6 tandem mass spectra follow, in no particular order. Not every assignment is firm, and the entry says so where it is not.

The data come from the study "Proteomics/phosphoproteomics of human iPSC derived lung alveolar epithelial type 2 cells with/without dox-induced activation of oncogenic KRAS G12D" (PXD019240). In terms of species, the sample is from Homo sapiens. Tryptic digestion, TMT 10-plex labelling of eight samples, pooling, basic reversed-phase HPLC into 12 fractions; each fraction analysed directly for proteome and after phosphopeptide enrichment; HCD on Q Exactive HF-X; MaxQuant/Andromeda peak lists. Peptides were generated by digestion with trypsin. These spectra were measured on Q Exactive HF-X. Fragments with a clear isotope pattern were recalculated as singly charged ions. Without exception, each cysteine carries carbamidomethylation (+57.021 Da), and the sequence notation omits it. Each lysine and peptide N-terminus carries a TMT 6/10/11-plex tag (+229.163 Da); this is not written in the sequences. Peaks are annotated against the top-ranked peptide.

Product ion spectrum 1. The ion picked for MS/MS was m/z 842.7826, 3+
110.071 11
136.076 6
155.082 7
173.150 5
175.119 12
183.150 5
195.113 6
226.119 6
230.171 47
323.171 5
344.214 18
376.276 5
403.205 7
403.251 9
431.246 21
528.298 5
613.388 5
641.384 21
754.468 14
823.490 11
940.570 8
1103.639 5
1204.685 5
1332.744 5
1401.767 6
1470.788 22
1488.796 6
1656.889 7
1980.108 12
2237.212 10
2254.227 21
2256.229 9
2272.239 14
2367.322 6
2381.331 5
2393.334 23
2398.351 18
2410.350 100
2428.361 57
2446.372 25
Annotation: y1 +R = 175.12; y3 +NN = 403.21; y7 = 1103.64; y8 +T = 1204.69; y9 +Q = 1332.74; b1 +N = 344.21; b2 +S = 431.25; b3 +P = 528.30; b4 +L = 641.38; b5 +L = 754.47; b7 +SV = 940.57; y10-H3PO4 = 1401.77; y11-H3PO4 = 1488.80; b6-H2O = 823.49; a2 = 403.25; a4 = 613.39; cleaved tag = 230.17
First choice: NSPLLSVSS[+79.9663]QTITKENNR, very likely, 85% or NSPLLSVS[+79.9663]SQTITKENNR, long shot, 10%
Positional isomers that this scan does not fully resolve.
Modifications: phosphorylation on S9
Calculated mass: 2525.3256 Da
Explained intensity: 35%
Backbone bonds with an ion: 11 of 17
Organism: Homo sapiens
Residues whose order the peaks leave open: S6-V7, S8-S9, I12-E15

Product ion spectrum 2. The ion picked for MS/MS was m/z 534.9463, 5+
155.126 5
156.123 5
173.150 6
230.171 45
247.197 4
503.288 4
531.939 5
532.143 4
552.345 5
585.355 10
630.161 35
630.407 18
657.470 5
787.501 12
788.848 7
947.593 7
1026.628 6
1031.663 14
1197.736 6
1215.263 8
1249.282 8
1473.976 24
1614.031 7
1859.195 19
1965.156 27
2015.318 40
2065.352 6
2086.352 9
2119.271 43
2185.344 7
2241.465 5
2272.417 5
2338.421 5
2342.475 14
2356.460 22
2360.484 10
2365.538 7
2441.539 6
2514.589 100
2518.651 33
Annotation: y8 = 1473.98; y11 +PSK = 2015.32; y12 +A = 2086.35; y16 = 2342.48; b5 = 585.36; b9 = 1197.74; cleaved tag = 230.17
First choice: VAGGAAPSKPASAKKGK, toss-up, 50% or something else, toss-up, 50%

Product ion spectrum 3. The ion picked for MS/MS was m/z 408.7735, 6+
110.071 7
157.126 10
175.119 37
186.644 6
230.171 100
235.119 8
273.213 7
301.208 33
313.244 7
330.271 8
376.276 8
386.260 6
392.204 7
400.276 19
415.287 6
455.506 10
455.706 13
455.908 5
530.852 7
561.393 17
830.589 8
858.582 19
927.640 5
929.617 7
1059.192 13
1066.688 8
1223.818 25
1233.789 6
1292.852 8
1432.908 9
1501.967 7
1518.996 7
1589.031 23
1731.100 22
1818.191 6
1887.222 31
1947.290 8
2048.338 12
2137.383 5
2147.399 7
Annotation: nothing assigned
First choice: not identified

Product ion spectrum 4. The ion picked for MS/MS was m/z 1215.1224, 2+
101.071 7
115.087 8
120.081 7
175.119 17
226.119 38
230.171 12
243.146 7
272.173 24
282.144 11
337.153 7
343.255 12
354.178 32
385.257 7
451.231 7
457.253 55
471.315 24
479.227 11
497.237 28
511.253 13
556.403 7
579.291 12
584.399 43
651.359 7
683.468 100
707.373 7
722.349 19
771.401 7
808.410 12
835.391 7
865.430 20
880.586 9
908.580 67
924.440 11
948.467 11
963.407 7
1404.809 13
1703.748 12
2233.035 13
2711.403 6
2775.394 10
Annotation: nothing assigned
First choice: no reliable match

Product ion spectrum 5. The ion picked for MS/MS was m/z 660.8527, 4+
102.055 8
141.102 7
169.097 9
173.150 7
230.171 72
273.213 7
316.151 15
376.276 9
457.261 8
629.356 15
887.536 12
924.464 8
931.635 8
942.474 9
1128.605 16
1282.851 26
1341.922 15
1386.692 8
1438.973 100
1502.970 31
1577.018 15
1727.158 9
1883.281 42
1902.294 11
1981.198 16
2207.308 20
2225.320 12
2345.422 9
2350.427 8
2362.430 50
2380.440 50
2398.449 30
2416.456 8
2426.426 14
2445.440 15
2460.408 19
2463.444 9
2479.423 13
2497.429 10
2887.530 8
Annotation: y1 +K = 376.28; y7 = 1502.97; y10+++ +ESS[+79.9663] = 629.36; y6-CH4SO = 1341.92; y7-CH4SO = 1438.97; b3-H3PO4 = 457.26; a1 = 273.21; imm(E) = 102.06; cleaved tag = 230.17
First choice: AS[+79.9663]SLSESS[+79.9663]PPKAM[+15.9949]KK, long shot, 20% or ASS[+79.9663]LSESS[+79.9663]PPKAM[+15.9949]KK, long shot, 15% or ASSLS[+79.9663]ESS[+79.9663]PPKAM[+15.9949]KK, long shot, 10% or ASSLSES[+79.9663]S[+79.9663]PPKAM[+15.9949]KK, long shot, 10% or something else, toss-up, 45%
Positional isomers that this scan does not fully resolve.

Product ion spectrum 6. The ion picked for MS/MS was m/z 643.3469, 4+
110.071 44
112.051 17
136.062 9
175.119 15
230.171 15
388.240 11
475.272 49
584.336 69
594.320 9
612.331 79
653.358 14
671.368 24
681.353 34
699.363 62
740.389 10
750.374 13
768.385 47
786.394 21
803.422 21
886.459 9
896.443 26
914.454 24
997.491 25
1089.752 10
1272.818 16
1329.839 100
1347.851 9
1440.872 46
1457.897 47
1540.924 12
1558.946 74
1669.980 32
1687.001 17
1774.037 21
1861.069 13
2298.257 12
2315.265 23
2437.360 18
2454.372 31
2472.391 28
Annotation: y1 +R = 175.12; y5 = 1089.75; b2 +AS = 388.24; b3 +S = 475.27; b4 +H = 612.33; b5 +S = 699.36; b6 +S = 786.39; b7 +Q = 914.45; y8-H3PO4 = 1272.82; y9-H3PO4 = 1329.84; y10-H3PO4 = 1457.90; y11-H3PO4 = 1558.95; y12-H3PO4 = 1687.00; y13-H3PO4 = 1774.04; y14-H3PO4 = 1861.07; b4-H2O = 594.32; b5-H2O = 681.35; b6-H2O = 768.39; b7-H2O = 896.44; b8-H2O = 997.49; a4 = 584.34; a5 = 671.37; a7 = 886.46; imm(H) = 110.07; cleaved tag = 230.17
First choice: ASSHSSQTQGGGS[+79.9663]VTKKR, very likely, 85% or ASSHSSQT[+79.9663]QGGGSVTKKR, long shot, 10%
Positional isomers that this scan does not fully resolve.
Modifications: phosphorylation on S13
Calculated mass: 2569.3582 Da
Explained intensity: 75%
Backbone bonds with an ion: 8 of 17
Organism: Homo sapiens
Residues whose order the peaks leave open: A1-S2, T8-S13, V14-K17